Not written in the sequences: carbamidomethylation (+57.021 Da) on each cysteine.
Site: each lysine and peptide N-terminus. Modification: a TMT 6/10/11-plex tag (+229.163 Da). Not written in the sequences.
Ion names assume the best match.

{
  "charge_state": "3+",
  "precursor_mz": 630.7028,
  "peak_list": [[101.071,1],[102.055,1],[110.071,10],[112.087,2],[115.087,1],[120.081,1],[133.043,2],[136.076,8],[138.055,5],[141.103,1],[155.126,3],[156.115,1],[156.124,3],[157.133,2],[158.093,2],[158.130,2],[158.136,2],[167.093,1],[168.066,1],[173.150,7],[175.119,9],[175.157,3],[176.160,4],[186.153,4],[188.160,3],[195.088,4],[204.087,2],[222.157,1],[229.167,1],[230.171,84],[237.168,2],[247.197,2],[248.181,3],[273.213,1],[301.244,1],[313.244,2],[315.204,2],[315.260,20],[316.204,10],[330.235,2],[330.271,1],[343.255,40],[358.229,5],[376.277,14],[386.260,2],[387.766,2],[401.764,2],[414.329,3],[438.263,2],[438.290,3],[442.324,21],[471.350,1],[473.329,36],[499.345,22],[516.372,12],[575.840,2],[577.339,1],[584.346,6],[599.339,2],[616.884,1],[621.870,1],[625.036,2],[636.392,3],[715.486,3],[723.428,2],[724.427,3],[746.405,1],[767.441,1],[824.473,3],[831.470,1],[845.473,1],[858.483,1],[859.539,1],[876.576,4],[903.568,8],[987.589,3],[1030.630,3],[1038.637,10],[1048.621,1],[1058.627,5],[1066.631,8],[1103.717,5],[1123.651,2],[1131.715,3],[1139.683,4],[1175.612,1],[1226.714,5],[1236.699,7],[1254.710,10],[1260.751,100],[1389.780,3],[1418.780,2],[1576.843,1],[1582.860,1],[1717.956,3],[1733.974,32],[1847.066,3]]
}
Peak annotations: tag ion at 230.17; y2 at 473.33; y1 at 376.28; a5 at 1038.64; b7 at 1254.71; b4 at 903.57; immonium Y at 136.08; b5 at 1066.63; b7-H2O at 1236.70; b6^2 at 584.35; a7 at 1226.71; b1 at 358.23; y5 at 824.47; y3 at 636.39; b2 at 715.49; b3^2 at 401.76; y4 at 723.43; y2^2 at 237.17; a1 at 330.24; immonium Q at 101.07; b5-H2O at 1048.62; y8 at 1175.61
ID: QKSTYTSYPK, 99%
Elemental formula: C78[13C]12H143N16[15N]3O24 | Calculated monoisotopic mass: 1889.0867 Da | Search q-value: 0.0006 | Protein match: Hepatocyte growth factor-regulated tyrosine kinase substrate (HGS, O14964) | Protein positions: 282-291 | Measured neutral mass: 1889.087 Da | Residues the ladder does not order: none

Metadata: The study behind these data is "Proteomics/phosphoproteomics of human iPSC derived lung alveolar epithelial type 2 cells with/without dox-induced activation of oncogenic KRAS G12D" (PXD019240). Species sampled: Homo sapiens. The sample: strain: iPSC line with NKX2-1 GFP and SFTPC tdTomato reporters; material: iPSC-derived alveolar epithelial type 2 cells; genotype: doxycycline-inducible KRAS G12D in AAVS1; extract: whole proteome; tmt mix: doxycycline vs vehicle. Proteolytic enzyme: trypsin. Spectra from Q Exactive HF-X. Multiply charged fragments may be listed at their singly charged m/z, since the data were charge-deconvoluted.